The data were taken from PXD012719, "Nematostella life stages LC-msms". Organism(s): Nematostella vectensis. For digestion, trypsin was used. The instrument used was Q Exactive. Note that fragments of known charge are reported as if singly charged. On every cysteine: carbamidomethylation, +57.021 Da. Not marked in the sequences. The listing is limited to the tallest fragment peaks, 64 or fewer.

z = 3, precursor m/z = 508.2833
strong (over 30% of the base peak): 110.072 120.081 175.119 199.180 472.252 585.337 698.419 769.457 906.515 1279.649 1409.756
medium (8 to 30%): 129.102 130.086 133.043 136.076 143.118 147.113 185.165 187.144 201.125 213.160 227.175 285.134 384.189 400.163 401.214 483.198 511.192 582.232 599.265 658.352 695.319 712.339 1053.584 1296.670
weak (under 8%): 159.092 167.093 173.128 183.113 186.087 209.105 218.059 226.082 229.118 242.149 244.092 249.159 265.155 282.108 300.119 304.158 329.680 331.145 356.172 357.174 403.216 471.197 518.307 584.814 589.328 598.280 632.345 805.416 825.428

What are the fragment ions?
175.12 → y1
304.16 → y2
401.21 → y3
472.25 → y4
585.34 → y5
698.42 → y6
769.46 → y7
906.52 → y8
1053.58 → y9
584.81 → y10^2
1296.67 → y11
1409.76 → y12
227.18 → b2
825.43 → b7
384.19 → y3-NH3
1279.65 → y11-NH3
199.18 → a2
209.11 → internal HA
242.15 → internal LQ
244.09 → internal QD
285.13 → internal FH
356.17 → internal FHA
357.17 → internal LQD
400.16 → internal DFH
471.20 → internal DFHA
110.07 → imm(H)
120.08 → imm(F)

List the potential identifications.
LLQDFHALIAPER
Confidence: high
Runners-up: n/a

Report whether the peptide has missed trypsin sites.
Zero.

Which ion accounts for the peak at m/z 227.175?
At m/z 227.175: b2, corresponding to the first 2 residues (LL), charge 1+.

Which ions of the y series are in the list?
y1, y2, y3, y4, y5, y6, y7, y8, y9, y10, y11 and y12.